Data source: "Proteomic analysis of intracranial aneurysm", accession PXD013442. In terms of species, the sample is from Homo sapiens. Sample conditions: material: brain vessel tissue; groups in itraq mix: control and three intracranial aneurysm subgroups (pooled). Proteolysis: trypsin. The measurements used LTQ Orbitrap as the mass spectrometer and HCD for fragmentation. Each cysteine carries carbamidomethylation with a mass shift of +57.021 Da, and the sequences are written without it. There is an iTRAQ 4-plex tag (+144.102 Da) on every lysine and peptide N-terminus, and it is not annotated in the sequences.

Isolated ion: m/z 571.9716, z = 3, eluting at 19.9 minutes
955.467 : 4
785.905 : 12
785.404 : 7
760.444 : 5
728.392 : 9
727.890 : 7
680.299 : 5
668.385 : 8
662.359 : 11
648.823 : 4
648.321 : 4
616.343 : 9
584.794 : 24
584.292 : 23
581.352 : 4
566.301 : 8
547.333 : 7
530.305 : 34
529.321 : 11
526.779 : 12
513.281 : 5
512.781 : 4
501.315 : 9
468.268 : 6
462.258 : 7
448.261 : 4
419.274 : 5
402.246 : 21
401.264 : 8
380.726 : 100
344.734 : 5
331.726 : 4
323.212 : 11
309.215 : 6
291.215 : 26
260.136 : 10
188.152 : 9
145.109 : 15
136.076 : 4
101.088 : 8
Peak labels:
* 291.215 = y1 +K
* 419.274 = y2 +Q
* 547.333 = y3 +Q
* 662.359 = y4 +D
* 727.890 = y9 2+
* 260.136 = b1 +D
* 323.212 = b3 2+ +LK
* 760.444 = b4 +D
* 380.726 = b4 2+
* 462.258 = b5 2+ +Y
* 526.779 = b6 2+ +E
* 584.292 = b7 2+ +D
* 648.321 = b8 2+ +Q
* 401.264 = y2-H2O
* 402.246 = y2-NH3
* 529.321 = y3-H2O
* 530.305 = y3-NH3
* 566.301 = precursor-NH3 3+
* 501.315 = int LKD
* 136.076 = immonium Y
* 145.109 = intact tag
* 584.794 = b7 2+ iso1
* 648.823 = b8 2+ iso1
* 728.392 = y9 2+ iso1
Top candidate: DLKDYEDQQK (99%)
Modified residues: only the fixed ones | Formula: C66[13C]9H120N17[15N]3O25 | Theoretical neutral mass: 1712.8946 Da | Share of listed intensity explained: 79% | Backbone bonds with an ion: 8 of 9 | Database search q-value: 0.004 | Protein match: Fibrinogen alpha chain (FGA, P02671) | Residues: 193-202 | Taxon: Homo sapiens | Specificity: one end was not made by the enzyme | Stretches of unproven order: L2-K3